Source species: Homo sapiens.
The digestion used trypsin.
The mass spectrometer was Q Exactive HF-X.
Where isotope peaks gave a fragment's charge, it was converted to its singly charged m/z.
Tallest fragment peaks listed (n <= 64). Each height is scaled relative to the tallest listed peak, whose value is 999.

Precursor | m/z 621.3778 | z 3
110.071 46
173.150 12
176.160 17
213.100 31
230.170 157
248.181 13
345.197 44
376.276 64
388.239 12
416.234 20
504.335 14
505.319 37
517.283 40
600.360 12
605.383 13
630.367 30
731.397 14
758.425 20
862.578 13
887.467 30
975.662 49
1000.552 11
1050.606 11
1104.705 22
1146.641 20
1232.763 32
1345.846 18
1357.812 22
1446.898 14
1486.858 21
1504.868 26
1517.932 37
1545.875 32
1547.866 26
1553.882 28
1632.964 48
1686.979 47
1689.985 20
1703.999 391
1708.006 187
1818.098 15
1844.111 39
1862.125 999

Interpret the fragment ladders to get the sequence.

Precursor record: m/z 621.3778 | charge 3+ | neutral mass 1861.112 Da.

With water plus a proton (19.018) as the starting point, the y ladder from the C-terminus reads:
y1 376.276: +357.258 = K(+229.16)
y2 505.319: +129.043 = E
y3 862.578: +357.259 = K(+229.16)
y4 975.662: +113.084 = L/I
y5 1104.705: +129.043 = E
y6 1232.763: +128.058 = Q
y7 1345.846: +113.083 = L/I
y8 1446.898: +101.052 = T
y9 1517.932: +71.034 = A
How far from the last y ion to MH+? 344.19 = D with the terminal +229.16

b series, N-terminal end first, starting from the mass of a proton (1.007):
b1 345.197: +344.190 = D with the terminal +229.16
b2 416.234: +71.037 = A
b3 517.283: +101.049 = T
b4 630.367: +113.084 = L/I
b5 758.425: +128.058 = Q
b6 887.467: +129.042 = E
b7 1000.552: +113.085 = L/I
b8 1357.812: +357.260 = K(+229.16)
b9 1486.858: +129.046 = E
Mass difference, last b ion to MH+ minus H2O: 357.25 = K(+229.16)

(tmt)-DATIQELK(tmt)EK(tmt), calculated mass 1861.113 Da, is the peptide that was matched. These steps cannot tell L from I.

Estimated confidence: 0.99
Peak annotations:
- 230.170: tag ion
- 345.197: b1
- 376.276: y1
- 388.239: a2
- 416.234: b2
- 505.319: y2
- 517.283: b3
- 630.367: b4
- 758.425: b5
- 862.578: y3
- 887.467: b6
- 975.662: y4
- 1000.552: b7
- 1104.705: y5
- 1232.763: y6
- 1345.846: y7
- 1357.812: b8
- 1446.898: y8
- 1486.858: b9
- 1517.932: y9
- 1862.125: precursor